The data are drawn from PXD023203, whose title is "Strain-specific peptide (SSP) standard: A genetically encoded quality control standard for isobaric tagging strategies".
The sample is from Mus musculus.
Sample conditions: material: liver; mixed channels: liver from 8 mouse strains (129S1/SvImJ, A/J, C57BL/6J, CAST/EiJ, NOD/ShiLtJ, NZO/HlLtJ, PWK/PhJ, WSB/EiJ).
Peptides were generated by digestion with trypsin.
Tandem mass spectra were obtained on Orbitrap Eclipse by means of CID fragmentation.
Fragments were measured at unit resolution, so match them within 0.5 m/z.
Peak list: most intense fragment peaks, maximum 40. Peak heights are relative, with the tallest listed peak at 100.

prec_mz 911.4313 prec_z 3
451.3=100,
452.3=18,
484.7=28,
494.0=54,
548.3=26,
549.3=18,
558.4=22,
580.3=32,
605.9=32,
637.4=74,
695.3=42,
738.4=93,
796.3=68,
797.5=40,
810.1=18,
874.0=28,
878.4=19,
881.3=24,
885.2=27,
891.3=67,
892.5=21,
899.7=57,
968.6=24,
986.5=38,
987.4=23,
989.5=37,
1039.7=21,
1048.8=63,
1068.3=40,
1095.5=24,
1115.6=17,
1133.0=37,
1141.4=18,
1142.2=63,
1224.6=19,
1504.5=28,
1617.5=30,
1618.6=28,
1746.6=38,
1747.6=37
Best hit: [+304.2071]-NEFTLGEEC[+47.9847]ELETM[+15.9949]TGEK[+304.2071] (85%)
Modified residues: a TMTpro tag on the N-terminus, trioxidation on C9, oxidation on M14 and a TMTpro tag on K18
Elemental formula: C101[13C]14H184N22[15N]4O45S2
Calculated monoisotopic mass: 2731.2701 Da
Mass error: +0.7 ppm
Backbone bonds with an ion: 13 of 17
Protein's organism: Mus musculus
Observed mass: 2731.272 Da
Stretches of unproven order: N1-E2, L5-E7, C9-E10
Marked peaks:
ion	m/z
y1	451.3
y2	580.3
y3	637.4
y4	738.4
y5	885.2
y6	986.5
y6++	494.0
y7	1115.6
y7++	558.4
b2	548.3
b3	695.3
b4	796.3
b7	1095.5
b8	1224.6
b10	1504.5
b11	1617.5
b12	1746.6
b12++	874.0
b15++	1048.8
b17++	1141.4
b5-H2O	891.3
a5	881.3
y14++ or y6-H2O	968.6
y1 isotope	452.3
b5-H2O isotope	892.5
y6 isotope	987.4
b11 isotope	1618.6
b12 isotope	1747.6